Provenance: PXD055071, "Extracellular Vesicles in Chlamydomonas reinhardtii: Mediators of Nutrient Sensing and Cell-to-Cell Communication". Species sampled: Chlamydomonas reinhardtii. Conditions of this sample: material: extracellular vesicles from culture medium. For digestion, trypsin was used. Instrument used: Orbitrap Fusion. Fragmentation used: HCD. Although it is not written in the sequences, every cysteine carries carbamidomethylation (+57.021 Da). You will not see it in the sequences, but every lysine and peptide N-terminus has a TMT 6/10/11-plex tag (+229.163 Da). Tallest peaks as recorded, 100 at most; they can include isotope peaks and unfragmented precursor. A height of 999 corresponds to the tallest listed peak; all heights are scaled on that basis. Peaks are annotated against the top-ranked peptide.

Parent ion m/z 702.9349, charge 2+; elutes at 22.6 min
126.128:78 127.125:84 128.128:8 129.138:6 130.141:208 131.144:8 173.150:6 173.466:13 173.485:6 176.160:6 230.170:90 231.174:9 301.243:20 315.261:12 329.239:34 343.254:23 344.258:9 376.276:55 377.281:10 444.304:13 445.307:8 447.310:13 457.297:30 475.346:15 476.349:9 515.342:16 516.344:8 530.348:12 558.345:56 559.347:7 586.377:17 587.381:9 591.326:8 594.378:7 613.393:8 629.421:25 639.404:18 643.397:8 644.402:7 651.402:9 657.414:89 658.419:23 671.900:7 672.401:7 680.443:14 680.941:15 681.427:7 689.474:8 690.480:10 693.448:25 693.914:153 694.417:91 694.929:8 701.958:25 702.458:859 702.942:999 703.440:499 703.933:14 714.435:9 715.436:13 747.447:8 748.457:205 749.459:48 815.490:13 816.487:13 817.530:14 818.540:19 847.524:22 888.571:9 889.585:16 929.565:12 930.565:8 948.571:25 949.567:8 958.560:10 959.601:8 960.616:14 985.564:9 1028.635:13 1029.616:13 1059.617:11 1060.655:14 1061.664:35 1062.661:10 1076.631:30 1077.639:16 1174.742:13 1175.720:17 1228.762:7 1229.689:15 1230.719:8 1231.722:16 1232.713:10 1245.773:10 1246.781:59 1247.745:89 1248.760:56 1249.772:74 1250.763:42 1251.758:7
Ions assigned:
ion	m/z
y1 +K	376.276
y2 +A	447.310
y3 +F	594.378
y4 +G	651.402
y5 +P	748.457
y6 +V	847.524
y7 +T	948.571
y8 +Q	1076.631
b1 +V	329.239
b2 +Q	457.297
b3 +T	558.345
b4 +V	657.414
b7 +PGF	958.560
b4-H2O	639.404
a1	301.243
a3	530.348
a4	629.421
a7	930.565
tag ion	230.170
tag reporter	126.128
tag reporter	127.125
tag reporter	128.128
tag reporter	129.138
tag reporter	130.141
tag reporter	131.144
tag ion iso1	231.174
y1 iso1	377.281
b3 iso1	559.347
b4 iso1	658.419
y5 iso1	749.459
y7 iso1	949.567
y8 iso1	1077.639
Putative peptide: VQTVPGFAK
Confidence: 0.99
Modifications: only the fixed ones | Formula: C60[13C]8H111N13[15N]2O16 | Calculated monoisotopic mass: 1403.8542 Da | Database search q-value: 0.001 | Protein: CR057 protein (CHLRE_03g172300v5, Q84X74) | Residues: 187-195 | Residues whose order the peaks leave open: none
Probable co-eluting peptide: LTAAGATIVK, charge 2, m/z 701.96; its peaks: b2 444.304, y2 475.346, b3 515.342, b4 586.377, b5 643.397, y4 689.474, b6 714.435, y6 817.530, y7 888.571, y9 1060.655